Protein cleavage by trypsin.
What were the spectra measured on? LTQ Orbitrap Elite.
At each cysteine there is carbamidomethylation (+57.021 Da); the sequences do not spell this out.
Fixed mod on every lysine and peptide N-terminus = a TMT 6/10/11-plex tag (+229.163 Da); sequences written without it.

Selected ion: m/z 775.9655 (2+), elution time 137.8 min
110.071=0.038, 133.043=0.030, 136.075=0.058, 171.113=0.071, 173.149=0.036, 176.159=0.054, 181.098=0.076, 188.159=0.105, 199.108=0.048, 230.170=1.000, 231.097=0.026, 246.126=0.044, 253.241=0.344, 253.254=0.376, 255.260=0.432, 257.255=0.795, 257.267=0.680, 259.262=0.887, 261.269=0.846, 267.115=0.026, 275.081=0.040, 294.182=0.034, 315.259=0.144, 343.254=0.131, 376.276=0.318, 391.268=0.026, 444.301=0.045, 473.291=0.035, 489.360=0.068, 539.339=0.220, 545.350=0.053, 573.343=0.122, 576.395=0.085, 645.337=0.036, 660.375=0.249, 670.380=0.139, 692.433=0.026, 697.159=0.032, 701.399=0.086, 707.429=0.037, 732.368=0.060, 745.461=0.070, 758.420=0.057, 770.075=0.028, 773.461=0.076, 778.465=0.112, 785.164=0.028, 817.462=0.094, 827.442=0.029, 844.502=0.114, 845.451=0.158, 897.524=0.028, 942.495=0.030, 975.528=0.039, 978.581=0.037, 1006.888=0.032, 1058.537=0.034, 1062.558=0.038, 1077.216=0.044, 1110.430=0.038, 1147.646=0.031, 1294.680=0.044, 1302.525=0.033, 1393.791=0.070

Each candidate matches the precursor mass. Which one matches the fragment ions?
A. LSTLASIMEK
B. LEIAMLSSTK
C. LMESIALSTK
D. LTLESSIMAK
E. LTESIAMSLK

Which one? E, LTESIAMSLK. Matched fragment ions of the b and y series: 2 for A, 2 for B, 2 for C, 5 for D and 14 for E.

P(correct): 0.99
Peak assignments: 230.170 = whole tag, 315.259 = a1, 343.254 = b1, 376.276 = y1, 444.301 = b2, 489.360 = y2, 545.350 = a3, 573.343 = b3, 576.395 = y3, 660.375 = b4, 707.429 = y4, 745.461 = a5, 773.461 = b5, 778.465 = y5, 844.502 = b6, 975.528 = b7, 978.581 = y7, 1062.558 = b8